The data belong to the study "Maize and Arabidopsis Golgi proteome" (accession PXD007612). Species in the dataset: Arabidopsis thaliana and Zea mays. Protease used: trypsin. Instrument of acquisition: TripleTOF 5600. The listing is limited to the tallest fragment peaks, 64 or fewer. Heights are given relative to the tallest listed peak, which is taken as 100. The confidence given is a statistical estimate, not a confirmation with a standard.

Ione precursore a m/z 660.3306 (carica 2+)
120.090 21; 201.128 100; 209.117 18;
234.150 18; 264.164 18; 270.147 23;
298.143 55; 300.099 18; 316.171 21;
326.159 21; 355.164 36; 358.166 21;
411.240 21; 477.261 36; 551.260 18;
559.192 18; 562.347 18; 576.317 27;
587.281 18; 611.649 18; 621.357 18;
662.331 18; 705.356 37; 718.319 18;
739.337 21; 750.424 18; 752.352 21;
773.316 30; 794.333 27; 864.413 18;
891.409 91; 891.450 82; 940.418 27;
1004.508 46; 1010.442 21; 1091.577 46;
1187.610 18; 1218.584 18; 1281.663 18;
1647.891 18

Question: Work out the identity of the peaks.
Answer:
- y2 +SK, 234.150
- y4 +GW, 477.261
- y5 +V, 576.317
- y6 +E, 705.356
- y8 +GE, 891.409
- y9 +I, 1004.508
- y10 +S, 1091.577
- y11-NH3, 1187.610
- b3-H2O, 298.143
- a2, 201.128
- EEV internal, 358.166

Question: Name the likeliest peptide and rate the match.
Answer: DLSIGEEVGWSK
Reliability: very strong

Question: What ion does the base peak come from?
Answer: m/z 201.128 corresponds to a2, i.e. the first 2 residues (DL), charge 1+, minus CO.

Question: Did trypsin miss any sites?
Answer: There are none.